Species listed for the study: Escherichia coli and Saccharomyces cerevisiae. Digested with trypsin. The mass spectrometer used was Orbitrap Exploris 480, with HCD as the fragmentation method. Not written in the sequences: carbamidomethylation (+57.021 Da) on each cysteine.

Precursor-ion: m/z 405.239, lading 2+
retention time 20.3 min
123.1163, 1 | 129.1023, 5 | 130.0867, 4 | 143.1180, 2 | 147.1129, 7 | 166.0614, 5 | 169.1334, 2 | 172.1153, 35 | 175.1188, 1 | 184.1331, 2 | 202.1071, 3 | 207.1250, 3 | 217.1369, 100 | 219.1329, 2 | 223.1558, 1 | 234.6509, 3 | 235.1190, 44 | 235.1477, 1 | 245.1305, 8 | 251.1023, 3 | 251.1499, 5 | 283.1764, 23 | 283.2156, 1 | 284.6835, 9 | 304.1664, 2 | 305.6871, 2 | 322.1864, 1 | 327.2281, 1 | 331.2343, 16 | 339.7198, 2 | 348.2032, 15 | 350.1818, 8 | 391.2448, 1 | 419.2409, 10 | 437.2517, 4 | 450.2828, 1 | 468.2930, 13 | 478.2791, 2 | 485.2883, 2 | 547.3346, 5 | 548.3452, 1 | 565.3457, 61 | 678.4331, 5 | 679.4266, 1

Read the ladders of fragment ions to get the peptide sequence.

From precursor m/z 405.239 and charge 2+, the neutral mass comes to 808.463 Da.

y ladder, starting at 19.018 for water plus a proton, read from the C-terminus:
y1 147.1129: +128.0951 = K
y3 331.2343: +184.1214 = a gap that could be A + L/I
y4 468.2930: +137.0587 = H
y5 565.3457: +97.0527 = P
y6 678.4331: +113.0874 = L/I
Step from the last y ion to MH+: 131.04 = M

What the steps support is MLPH(184.1214 Da)K; they leave the rest open. Any L could be I.

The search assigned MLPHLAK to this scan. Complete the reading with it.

184.1214: LA, 184.121 by calculation
Peptide mass: 808.463 Da (calculated).

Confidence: very high, 98%
Annotation:
y1-H2O 129.1023
y1-NH3 130.0867
y1 147.1129
int(PH-CO) 207.1250
a2 217.1369
int(HL-CO) 223.1558
y4++ 234.6509
int(PH) 235.1190
b2 245.1305
int(HL) 251.1499
y5++ 283.1764
int(HLA) 322.1864
y3 331.2343
y6++ 339.7198
int(LPH) 348.2032
int(PHLA) 419.2409
y4-H2O 450.2828
y4 468.2930
y5 565.3457
y6 678.4331